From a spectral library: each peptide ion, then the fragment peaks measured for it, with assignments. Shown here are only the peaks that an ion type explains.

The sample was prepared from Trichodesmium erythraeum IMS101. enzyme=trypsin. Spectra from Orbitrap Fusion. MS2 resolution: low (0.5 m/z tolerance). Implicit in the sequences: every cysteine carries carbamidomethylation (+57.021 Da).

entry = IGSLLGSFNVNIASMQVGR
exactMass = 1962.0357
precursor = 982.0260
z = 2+
171.1: 19.0 b2; 175.1: 8.0 y1; 232.2: 15.1 y2; 240.1: 46.3 b3-H2O; 258.1: 42.7 b3; 331.1: 15.9 y3;
343.2: 31.0 a4; 353.2: 23.2 b4-H2O; 371.2: 31.9 b4; 456.2: 15.1 a5; 459.2: 12.4 y4; 523.3: 8.0 b6-H2O;
590.3: 9.1 y5; 677.3: 32.0 y6; 678.3: 10.8 y6+i; 748.3: 80.4 y7; 749.4: 19.2 y7+i; 758.4: 9.8 b8-NH3;
861.4: 26.6 y8; 862.5: 7.6 y8+i; 975.5: 87.9 y9; 976.5: 27.7 y9+i; 1074.5: 41.9 y10; 1075.6: 9.6 y10+i;
1188.6: 64.9 y11; 1189.5: 34.1 y11+i; 1335.6: 41.5 y12; 1336.6: 24.5 y12+i; 1422.7: 33.5 y13; 1423.5: 15.0 y13+i;
1461.6: 13.2 y14-H2O; 1462.7: 15.3 y14-NH3; 1479.7: 100.0 y14; 1592.8: 27.6 y15; 1593.8: 13.7 y15+i
ID confidence: very high

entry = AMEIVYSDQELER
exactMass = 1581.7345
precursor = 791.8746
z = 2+
136.1: 9.4 immonium Y; 158.1: 6.4 y1-NH3; 175.1: 39.9 y1 or a2; 185.1: 5.6 b2-H2O; 203.1: 30.2 b2; 332.1: 42.3 b3;
417.2: 26.0 y3; 445.2: 16.6 b4; 546.3: 7.1 y4; 674.3: 25.6 y5; 675.3: 7.5 y5+i; 789.4: 7.4 y6;
876.3: 45.4 y7; 877.3: 20.6 y7+i; 1039.4: 100.0 y8; 1040.5: 45.8 y8+i; 1138.5: 60.0 y9; 1139.5: 27.0 y9+i;
1251.5: 21.3 y10; 1252.4: 9.2 y10+i
ID confidence: very high